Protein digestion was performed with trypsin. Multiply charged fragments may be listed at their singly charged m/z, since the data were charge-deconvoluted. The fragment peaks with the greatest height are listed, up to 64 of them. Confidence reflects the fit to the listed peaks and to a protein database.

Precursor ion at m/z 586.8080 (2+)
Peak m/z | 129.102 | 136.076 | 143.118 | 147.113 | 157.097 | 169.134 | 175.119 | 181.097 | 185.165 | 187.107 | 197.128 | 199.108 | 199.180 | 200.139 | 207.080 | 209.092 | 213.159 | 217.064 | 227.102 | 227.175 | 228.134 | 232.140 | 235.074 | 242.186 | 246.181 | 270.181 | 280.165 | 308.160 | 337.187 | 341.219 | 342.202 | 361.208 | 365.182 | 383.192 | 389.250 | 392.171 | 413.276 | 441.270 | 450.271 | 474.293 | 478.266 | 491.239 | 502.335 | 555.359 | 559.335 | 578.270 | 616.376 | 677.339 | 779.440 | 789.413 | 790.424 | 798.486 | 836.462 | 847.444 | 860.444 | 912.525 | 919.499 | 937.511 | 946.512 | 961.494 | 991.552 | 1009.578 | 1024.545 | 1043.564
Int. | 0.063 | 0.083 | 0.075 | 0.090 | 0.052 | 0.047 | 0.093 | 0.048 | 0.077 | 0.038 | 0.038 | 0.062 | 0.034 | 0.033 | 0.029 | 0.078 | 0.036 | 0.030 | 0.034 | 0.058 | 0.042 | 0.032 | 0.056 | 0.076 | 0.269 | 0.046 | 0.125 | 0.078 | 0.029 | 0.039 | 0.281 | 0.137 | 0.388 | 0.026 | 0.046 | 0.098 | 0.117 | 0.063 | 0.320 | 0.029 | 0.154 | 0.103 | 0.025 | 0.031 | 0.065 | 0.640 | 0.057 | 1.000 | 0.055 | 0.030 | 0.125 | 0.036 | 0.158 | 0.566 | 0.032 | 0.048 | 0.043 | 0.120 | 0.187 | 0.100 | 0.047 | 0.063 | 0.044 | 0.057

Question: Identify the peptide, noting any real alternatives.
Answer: EPVGIVSVC[+57.0215]GR [0.99]

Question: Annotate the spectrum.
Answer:
ion	m/z
y_6	677.339
y_5	578.270
y_8	847.444
b_4-H2O	365.182
y_9	946.512
b_5-H2O	478.266
y_7	790.424
y_4	491.239
y_3	392.171
y_1	175.119
b_3-H2O	308.160
b_2-H2O	209.092
internal-IV-CO	185.165
internal-VG-CO	129.102
a_2	199.108
y_10	1043.564
internal-VG	157.097
internal-PV-CO	169.134
internal-VGI	270.181
internal-PV	197.128
internal-VS	187.107
internal-IV	213.159
b_2	227.102
y_2	232.140
b_4	383.192

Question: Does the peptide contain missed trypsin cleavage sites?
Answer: Zero missed sites.

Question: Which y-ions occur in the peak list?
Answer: y1, y2, y3, y4, y5, y6, y7, y8, y9 and y10.

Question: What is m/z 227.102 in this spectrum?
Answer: The annotation at m/z 227.102 is b_2, which stands for the first 2 residues (EP), charge 1+.

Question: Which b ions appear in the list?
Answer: b2 and b4.